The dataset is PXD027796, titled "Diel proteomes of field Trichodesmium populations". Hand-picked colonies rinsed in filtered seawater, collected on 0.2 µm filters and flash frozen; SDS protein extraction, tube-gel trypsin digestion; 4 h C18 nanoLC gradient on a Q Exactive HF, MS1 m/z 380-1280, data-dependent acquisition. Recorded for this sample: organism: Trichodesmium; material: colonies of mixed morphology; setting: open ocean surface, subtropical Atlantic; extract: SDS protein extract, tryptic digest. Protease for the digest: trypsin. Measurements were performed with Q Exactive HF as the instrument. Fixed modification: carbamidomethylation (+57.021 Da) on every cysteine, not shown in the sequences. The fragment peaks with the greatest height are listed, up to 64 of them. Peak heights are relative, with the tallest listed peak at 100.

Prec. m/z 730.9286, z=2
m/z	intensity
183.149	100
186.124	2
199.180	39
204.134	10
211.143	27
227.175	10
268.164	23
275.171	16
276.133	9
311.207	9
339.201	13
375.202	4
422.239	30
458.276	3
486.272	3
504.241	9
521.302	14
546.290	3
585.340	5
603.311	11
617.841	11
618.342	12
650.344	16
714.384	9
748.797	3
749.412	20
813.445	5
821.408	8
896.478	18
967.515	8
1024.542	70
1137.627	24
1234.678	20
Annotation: 204.134 y2, 275.171 y3, 422.239 y4, 521.302 y5, 650.344 y6, 749.412 y7, 896.478 y8, 967.515 y9, 1024.542 y10, 1137.627 y11, 1234.678 y12, 617.841 y12^2+, 227.175 b2, 186.124 y2-18, 199.180 a2, 183.149 int. IP-28, 211.143 int. IP, 268.164 int. PIG, 276.133 int. GAF, 339.201 int. PIGA, 375.202 int. GAFV, 486.272 int. PIGAF, 585.340 int. PIGAFV, 618.342 y12^2+ 13C
Peptide call: IIPIGAFVEVFAGK
Confidence: 0.99
Other candidates: none
PTMs: none; Precursor mass error: -0.8 ppm; Measured neutral mass: 1459.843 Da